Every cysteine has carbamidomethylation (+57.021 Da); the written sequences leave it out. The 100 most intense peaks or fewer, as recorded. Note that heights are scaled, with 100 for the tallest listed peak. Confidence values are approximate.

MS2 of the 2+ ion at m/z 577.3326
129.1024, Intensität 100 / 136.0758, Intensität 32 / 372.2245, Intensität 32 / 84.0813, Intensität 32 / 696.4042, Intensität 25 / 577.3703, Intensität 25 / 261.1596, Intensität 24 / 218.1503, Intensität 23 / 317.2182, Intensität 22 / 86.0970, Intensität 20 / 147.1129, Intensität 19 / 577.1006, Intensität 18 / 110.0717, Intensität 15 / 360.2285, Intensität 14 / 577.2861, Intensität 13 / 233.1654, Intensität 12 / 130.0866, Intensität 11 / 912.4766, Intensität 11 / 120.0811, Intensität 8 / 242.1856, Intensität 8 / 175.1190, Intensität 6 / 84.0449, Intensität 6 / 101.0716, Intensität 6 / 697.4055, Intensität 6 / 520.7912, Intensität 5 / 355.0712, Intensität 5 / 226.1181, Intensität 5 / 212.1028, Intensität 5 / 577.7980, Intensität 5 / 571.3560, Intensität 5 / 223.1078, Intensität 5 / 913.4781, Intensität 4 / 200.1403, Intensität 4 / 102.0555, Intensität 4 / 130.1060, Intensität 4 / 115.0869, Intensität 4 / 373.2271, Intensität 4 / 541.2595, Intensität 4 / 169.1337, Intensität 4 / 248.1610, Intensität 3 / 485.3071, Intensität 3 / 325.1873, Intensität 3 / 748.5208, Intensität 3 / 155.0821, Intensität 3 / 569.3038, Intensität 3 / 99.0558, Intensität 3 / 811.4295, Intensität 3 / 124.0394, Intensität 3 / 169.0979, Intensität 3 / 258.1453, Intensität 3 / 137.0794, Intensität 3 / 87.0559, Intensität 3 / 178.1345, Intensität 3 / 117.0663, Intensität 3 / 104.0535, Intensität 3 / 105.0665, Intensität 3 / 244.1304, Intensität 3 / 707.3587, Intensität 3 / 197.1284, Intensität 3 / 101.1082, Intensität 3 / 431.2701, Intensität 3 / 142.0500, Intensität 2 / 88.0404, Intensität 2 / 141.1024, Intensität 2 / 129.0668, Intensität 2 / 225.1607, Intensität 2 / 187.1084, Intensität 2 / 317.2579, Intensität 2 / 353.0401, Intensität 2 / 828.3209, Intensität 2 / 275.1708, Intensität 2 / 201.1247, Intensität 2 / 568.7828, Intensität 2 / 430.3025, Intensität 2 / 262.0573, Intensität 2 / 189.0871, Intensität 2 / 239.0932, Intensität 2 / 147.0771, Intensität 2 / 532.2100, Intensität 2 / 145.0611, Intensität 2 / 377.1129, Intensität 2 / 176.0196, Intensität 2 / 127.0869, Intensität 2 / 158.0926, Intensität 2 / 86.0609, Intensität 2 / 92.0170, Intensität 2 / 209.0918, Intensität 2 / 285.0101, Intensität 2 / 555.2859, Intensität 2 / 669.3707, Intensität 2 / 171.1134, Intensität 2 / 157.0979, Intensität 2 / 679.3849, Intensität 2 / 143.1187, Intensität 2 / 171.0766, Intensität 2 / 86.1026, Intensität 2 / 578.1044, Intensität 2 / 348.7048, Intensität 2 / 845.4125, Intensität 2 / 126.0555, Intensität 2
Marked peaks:
147.1129,y1
218.1503,y2
275.1708,y3
372.2245,y4
485.3071,y5
696.4042,y7
348.7048,y7 2+
811.4295,y8
912.4766,y9
520.7912,y10 2+
242.1856,b2
129.1024,y1-H2O
130.0866,y1-NH3
200.1403,y2-H2O
201.1247,y2-NH3
258.1453,y3-NH3
225.1607,b2-NH3
226.1181,internal PGA
325.1873,internal PNL
84.0813,K-NH3 immonium
86.0970,L/I immonium
87.0559,N immonium
88.0404,D immonium
101.1082,K immonium
130.1060,y1-H2O iso1
373.2271,y4 iso1
697.4055,y7 iso1
913.4781,y9 iso1
Proposed peptides:
* LKTDPNLPGAK: 99%
PTMs: none
Molecular formula: C51H88N14O16
Precursor error: +0.3 ppm
Share of listed intensity explained: 50%
Taxon: Plasmodium falciparum
Measured neutral mass: 1152.651 Da
Residues the ladder does not order: P5-N6

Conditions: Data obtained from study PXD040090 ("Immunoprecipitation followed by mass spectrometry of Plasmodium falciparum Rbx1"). Sample origin: Plasmodium falciparum 3D7. Experimental condition: genotype: episomal PfRbx1-myc expression; treatment: Myc-Trap immunoprecipitation; extract: anti-Myc immunoprecipitate eluate. Proteolysis: trypsin. Fragmentation by HCD; spectra measured on Q Exactive HF.